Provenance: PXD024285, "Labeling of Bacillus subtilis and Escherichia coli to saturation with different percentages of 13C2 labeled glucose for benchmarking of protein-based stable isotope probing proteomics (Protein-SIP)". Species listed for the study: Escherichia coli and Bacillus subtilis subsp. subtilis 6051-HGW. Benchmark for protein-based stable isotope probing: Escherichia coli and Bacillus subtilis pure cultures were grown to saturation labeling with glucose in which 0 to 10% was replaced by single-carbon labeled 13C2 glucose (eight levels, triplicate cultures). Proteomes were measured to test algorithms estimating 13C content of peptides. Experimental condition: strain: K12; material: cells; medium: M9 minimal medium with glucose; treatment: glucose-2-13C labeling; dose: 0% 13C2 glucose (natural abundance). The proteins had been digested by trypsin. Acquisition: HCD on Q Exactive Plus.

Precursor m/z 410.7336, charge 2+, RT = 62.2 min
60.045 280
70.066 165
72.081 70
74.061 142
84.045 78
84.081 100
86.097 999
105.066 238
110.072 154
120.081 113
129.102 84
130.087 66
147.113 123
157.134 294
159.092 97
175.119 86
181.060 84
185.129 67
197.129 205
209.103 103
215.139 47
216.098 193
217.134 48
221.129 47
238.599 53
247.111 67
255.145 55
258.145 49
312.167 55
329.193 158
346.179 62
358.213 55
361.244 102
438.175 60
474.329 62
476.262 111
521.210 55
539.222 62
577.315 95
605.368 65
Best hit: SQMITLK
Estimated confidence: confident
Mods: none
Precursor mass error: +0.3 ppm
From protein: Magnesium and cobalt efflux protein CorC (corC, P0AE80)
Species: Escherichia coli
Precursor neutral mass: 819.453 Da
Fragment ions: y1 at 147.113, y3 at 361.244, y4 at 474.329, y5 at 605.368, b2 at 216.098, y1-H2O at 129.102, y1-NH3 at 130.087, y6-H2O++ at 358.213, a1 at 60.045, internal-MIT at 346.179, Imm-T at 74.061, Imm-Q-NH3 at 84.045, Imm-K-NH3 at 84.081, Imm-L/I at 86.097
Probably co-isolated: HADNTLTFGPR (3+, m/z 410.21): y1 at 175.119, b2 at 209.103, y3 at 329.193, b4 at 438.175, y4 at 476.262, b5 at 539.222